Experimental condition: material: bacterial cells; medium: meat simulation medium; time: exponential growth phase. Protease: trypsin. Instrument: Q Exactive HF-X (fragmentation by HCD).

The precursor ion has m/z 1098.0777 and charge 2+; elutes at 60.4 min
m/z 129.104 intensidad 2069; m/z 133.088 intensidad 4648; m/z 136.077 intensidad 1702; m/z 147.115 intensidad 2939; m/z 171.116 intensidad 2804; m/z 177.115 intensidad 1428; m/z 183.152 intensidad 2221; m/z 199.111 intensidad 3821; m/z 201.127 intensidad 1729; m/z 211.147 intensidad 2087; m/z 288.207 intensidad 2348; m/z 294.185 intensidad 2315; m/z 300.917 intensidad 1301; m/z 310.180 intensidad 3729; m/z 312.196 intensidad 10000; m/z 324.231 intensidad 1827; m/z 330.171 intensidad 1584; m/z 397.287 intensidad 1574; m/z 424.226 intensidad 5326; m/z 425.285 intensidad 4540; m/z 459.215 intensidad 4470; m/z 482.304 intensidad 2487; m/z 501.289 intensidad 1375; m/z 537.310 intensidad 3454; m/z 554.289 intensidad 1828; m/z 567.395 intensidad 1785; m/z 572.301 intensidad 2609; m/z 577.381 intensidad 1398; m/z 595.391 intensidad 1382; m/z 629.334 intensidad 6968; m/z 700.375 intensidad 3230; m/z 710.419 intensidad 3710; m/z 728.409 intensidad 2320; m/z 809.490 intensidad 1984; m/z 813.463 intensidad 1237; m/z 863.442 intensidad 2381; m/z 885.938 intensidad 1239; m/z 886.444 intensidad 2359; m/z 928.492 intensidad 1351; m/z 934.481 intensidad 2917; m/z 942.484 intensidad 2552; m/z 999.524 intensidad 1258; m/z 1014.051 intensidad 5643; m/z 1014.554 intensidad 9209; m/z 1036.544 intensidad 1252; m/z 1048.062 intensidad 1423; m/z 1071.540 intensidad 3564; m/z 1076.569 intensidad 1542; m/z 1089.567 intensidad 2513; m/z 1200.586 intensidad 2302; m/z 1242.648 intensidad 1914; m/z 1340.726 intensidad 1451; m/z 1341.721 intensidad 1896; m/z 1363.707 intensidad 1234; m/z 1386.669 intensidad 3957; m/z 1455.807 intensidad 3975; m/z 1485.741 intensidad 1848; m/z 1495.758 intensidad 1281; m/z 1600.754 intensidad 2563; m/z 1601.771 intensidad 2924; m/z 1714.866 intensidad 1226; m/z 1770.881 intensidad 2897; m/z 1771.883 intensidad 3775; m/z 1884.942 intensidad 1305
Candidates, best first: {"TPILGLDVWEHAYYLNYK": "very high, 99%"}
Formula: C106H151N23O28 | Matched intensity: 60% | Observed mass: 2194.141 Da
Fragment ions:
- 129.104: y1-H2O
- 136.077: imm. Y
- 147.115: y1
- 171.116: a2
- 183.152: internal PI-CO
- 199.111: b2
- 211.147: internal PI
- 294.185: b3-H2O
- 310.180: y2
- 312.196: b3
- 324.231: internal PIL
- 397.287: a4
- 424.226: y3
- 425.285: b4
- 482.304: b5
- 537.310: y4
- 567.395: a6
- 577.381: b6-H2O
- 595.391: b6
- 700.375: y5
- 710.419: b7
- 809.490: b8
- 863.442: y6
- 885.938: y14^2+
- 886.444: y14^2+ isotope
- 934.481: y7
- 942.484: y15^2+
- 1071.540: y8
- 1089.567: parent-NH3^2+
- 1200.586: y9
- 1386.669: y10
- 1485.741: y11
- 1600.754: y12
- 1601.771: y12 isotope
- 1770.881: y14
- 1771.883: y14 isotope